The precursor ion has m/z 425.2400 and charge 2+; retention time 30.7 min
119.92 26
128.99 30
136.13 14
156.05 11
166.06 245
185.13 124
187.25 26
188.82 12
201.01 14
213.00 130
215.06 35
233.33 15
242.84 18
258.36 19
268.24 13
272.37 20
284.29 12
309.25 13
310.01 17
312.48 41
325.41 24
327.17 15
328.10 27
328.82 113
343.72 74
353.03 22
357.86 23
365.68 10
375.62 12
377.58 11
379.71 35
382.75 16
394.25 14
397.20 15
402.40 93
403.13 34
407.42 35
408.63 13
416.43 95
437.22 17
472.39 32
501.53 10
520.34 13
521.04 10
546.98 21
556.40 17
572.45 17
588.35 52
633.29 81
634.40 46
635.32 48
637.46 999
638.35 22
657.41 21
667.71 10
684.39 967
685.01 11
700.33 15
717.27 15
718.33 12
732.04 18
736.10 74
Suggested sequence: VIDDIKF (prob. 95%)
Modified residues: none; Formula: C40H64N8O12; Mass error: +1.3 ppm; Intensity explained: 66%; Cleavages seen: 4 of 6; Source protein: Iron-sulfur cluster assembly scaffold protein (iscU_2, A0A1F2PI37); Protein's organism: Acetobacterium wieringae; Order not shown by the fragments: V1-I2, I5-K6
Identified fragments: 119.92 imm. F | 166.06 y1 | 185.13 a2 | 213.00 b2 | 328.10 b3 | 407.42 y3 | 416.43 precursor-H2O++ | 637.46 y5 | 638.35 y5 M+1 | 684.39 b6

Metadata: Species in the dataset: Acetobacterium wieringae and Anaerotignum neopropionicum DSM 3847. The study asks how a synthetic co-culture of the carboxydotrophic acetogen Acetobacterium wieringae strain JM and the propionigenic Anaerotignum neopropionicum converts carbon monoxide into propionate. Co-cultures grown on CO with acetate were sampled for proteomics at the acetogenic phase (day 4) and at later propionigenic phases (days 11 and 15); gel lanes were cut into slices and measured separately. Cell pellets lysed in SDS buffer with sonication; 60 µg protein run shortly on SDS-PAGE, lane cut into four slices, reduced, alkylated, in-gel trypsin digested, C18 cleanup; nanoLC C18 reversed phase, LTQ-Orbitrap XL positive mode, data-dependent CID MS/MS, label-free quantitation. Experimental condition: strain: Acetobacterium wieringae strain JM + Anaerotignum neopropionicum DSM 3847; material: cell pellet; treatment: carbon monoxide with 20 mM acetate; medium: basal medium with 1 mM formate, 0.1 g/L yeast extract, 20 mM acetate, CO/N2/CO2 (50:30:20) headspace; time: day 15; extract: SDS lysate, in-gel trypsin digest; fraction: gel slice 1. Proteins were digested with trypsin. Dissociation method: CID. Fragment m/z values are accurate only to about 0.5.